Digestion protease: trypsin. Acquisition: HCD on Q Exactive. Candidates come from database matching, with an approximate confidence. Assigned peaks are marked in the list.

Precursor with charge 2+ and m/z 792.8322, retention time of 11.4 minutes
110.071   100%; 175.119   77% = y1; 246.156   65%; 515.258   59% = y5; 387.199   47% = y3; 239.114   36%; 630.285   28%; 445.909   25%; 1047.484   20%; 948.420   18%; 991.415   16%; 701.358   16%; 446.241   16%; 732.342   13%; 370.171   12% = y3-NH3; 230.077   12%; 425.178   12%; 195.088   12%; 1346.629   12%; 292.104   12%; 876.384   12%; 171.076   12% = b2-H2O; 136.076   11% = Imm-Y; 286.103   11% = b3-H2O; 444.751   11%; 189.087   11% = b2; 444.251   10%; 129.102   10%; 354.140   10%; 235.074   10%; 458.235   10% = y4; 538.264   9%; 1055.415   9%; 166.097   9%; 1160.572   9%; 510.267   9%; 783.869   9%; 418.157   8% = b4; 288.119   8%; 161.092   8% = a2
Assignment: TSDNLDM(ox)YNGAPDR
Match confidence: probable
Competing matches: n/a
Elemental formula: C63H97N19O27S
Precursor error: -1.5 ppm
Matched intensity: 33%
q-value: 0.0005
Order not shown by the fragments: T1-S2, D3-N4, L5-N9, P12-D13